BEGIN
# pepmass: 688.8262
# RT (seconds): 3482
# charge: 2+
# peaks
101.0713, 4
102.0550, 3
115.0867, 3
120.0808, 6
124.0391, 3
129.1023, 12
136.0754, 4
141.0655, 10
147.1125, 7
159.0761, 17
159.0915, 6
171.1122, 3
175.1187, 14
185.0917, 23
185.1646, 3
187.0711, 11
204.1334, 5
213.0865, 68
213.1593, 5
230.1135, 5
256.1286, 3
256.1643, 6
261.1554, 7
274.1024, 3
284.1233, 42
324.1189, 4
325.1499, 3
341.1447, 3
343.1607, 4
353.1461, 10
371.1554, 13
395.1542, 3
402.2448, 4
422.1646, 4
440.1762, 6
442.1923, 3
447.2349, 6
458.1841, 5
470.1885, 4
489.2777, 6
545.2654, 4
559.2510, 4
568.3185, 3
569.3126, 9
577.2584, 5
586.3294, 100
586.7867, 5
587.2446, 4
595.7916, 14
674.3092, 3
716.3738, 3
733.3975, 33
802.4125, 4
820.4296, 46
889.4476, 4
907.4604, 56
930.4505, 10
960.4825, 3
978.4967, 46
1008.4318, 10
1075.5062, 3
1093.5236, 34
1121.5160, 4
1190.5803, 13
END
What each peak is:
175.1187	y_1
402.2448	y_4
489.2777	y_5
586.3294	y_6
733.3975	y_7
820.4296	y_8
907.4604	y_9
978.4967	y_10
1093.5236	y_11
1190.5803	y_12
595.7916	y_12^2+
187.0711	b_2
284.1233	b_3
470.1885	b_5
568.3185	y_6-H2O
716.3738	y_7-NH3
802.4125	y_8-H2O
889.4476	y_9-H2O
960.4825	y_10-H2O
1075.5062	y_11-H2O
586.7867	y_12-H2O^2+
159.0761	a_2
256.1286	a_3
442.1923	a_5
171.1122	int GL
185.0917	int PS
213.0865	int PD
274.1024	int DAS
371.1554	int PDAS
458.1841	int PDASS
102.0550	immonium E
120.0808	immonium F
Interpretation: GEPDASSFPSGGLR (favoured); or GEPDASSFPSGGIR (outside chance)
Neutral mass: 1375.638 Da

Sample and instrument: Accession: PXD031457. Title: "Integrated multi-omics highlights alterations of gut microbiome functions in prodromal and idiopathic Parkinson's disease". Sample conditions: organism: human gut metagenome; material: feces. Protease for the digest: trypsin. Which instrument? Q Exactive HF.